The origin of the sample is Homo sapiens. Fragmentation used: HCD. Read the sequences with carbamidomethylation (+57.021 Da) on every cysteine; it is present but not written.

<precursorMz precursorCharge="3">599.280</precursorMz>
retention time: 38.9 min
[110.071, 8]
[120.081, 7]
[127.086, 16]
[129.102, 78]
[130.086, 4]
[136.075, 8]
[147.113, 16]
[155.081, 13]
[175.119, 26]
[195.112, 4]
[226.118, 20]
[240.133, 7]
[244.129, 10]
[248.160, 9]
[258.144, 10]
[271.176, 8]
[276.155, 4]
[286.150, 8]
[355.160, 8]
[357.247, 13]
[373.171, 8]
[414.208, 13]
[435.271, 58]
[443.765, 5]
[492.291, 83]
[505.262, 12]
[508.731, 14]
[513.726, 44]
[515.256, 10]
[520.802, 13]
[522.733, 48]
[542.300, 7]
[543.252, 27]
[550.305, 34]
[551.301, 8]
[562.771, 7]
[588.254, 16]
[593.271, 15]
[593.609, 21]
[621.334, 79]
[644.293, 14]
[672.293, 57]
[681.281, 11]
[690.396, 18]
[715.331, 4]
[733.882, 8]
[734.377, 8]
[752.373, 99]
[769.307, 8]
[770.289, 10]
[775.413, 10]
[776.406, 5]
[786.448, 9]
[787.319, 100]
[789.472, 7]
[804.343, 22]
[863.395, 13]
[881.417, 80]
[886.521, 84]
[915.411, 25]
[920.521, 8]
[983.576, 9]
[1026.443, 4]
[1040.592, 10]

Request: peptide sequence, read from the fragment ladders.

The precursor ion at m/z 599.280 carries charge 3+, so its neutral mass is 1794.818 Da.

y series, reading in from the C-terminus, initial value water plus a proton (19.018):
y1 175.119: +156.101 = R
y3 435.271: +260.152 = a gap consistent with F + L/I
y4 550.305: +115.034 = D
y5 621.334: +71.029 = A
y6 752.373: +131.039 = M
y7 881.417: +129.044 = E
End of the y ladder to MH+: 914.41 = unidentified residues

b fragments, read from the N-terminus, starting with one proton (1.007):
b2 286.150: +285.143 = a gap consistent with E + R, or V + W
b3 414.208: +128.058 = Q
b4 543.252: +129.044 = E
b5 672.293: +129.041 = E
b6 787.319: +115.026 = D
b7 915.411: +128.092 = K

The steps fix [285.143]QEEDKEMAD[260.152]R, where a mass stands for residues that they leave open.

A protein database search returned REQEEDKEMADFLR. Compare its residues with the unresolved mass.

285.143: RE, 285.144 by calculation
260.152: FL, 260.152 by calculation
Whole peptide: calculated 1794.821 Da, measured 1794.818.

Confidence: very high, 99%
Ions assigned: b6+ (787.319) | y6+ (752.373) | y7+ (881.417) | y5+ (621.334) | y3+ (435.271) | b5+ (672.293) | b8++ (522.733) | b8-H2O++ (513.726) | y4+ (550.305) | b4+ (543.252) | y1+ (175.119) | b7+ (915.411) | precursor-NH3+++ (593.609) | b9++ (588.254) | precursor-H2O+++ (593.271) | y7-H2O+ (863.395) | b3+ (414.208) | y8++ (505.262) | b11++ (681.281) | int(DK) (244.129) | int(KE) (258.144) | b6-NH3+ (770.289) | a4+ (515.256) | b6-H2O+ (769.307) | b2+ (286.150) | int(EDK) (373.171) | int(EDK-H2O) (355.160) | y2-NH3+ (271.176) | y9++ (562.771) | imm. F (120.081) | int(KE-H2O) (240.133) | b8-H2O+ (1026.443)